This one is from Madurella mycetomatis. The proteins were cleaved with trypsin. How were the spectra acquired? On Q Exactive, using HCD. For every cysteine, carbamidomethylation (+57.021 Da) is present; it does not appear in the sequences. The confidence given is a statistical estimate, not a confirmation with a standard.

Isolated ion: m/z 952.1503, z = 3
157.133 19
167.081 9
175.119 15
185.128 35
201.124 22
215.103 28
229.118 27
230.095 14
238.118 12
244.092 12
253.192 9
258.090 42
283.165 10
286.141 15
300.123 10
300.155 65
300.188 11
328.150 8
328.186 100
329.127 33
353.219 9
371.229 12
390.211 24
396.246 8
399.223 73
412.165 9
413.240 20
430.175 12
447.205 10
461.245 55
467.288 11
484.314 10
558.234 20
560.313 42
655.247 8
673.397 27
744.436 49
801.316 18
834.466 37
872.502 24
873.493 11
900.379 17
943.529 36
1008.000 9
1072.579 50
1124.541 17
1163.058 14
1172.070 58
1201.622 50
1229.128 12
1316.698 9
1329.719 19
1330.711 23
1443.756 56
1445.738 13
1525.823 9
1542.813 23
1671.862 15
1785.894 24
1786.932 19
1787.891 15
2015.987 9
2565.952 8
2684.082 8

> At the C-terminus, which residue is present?
Arginine (R)

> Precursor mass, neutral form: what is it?
2853.429 Da = 3 × (m/z − 1.00728).

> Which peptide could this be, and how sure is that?
* VDIALPCATQNEVNKEEAQALVAGGTR | high, 99%

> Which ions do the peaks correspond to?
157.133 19 int. IA-CO
167.081 9 unassigned
175.119 15 y1
185.128 35 int. IA
201.124 22 int. DI-CO
215.103 28 b2
229.118 27 int. DI
230.095 14 int. PC-CO
238.118 12 unassigned
244.092 12 int. NE
253.192 9 unassigned
258.090 42 int. PC
283.165 10 unassigned
286.141 15 unassigned
300.123 10 unassigned
300.155 65 int. DIA
300.188 11 a3
328.150 8 unassigned
328.186 100 b3
329.127 33 int. PCA
353.219 9 unassigned
371.229 12 a4
390.211 24 y4
396.246 8 unassigned
399.223 73 b4
412.165 9 unassigned
413.240 20 int. DIAL
430.175 12 int. PCAT
447.205 10 unassigned
461.245 55 y5
467.288 11 unassigned
484.314 10 unassigned
558.234 20 int. PCATQ
560.313 42 y6
655.247 8 unassigned
673.397 27 y7
744.436 49 y8
801.316 18 unassigned
834.466 37 unassigned
872.502 24 y9
873.493 11 unassigned
900.379 17 unassigned
943.529 36 y10
1008.000 9 y19²⁺
1072.579 50 y11
1124.541 17 unassigned
1163.058 14 y22-H2O²⁺
1172.070 58 y22²⁺
1201.622 50 y12
1229.128 12 unassigned
1316.698 9 unassigned
1329.719 19 y13
1330.711 23 y13 13C
1443.756 56 y14
1445.738 13 unassigned
1525.823 9 unassigned
1542.813 23 y15
1671.862 15 y16
1785.894 24 y17
1786.932 19 unassigned
1787.891 15 unassigned
2015.987 9 unassigned
2565.952 8 unassigned
2684.082 8 unassigned

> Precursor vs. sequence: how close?
The calculated value is m/z 952.1503, and the resulting error is 0.0 ppm.

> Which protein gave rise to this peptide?
Glutamate dehydrogenase (MMYC01_205744, A0A175W1X3), residues 305 to 331.

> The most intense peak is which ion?
The peak at m/z 328.186 is b3: the first 3 residues (VDI), charge 1+.

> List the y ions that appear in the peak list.
y1, y4, y5, y6, y7, y8, y9, y10, y11, y12, y13, y14, y15, y16, y17, y19 and y22.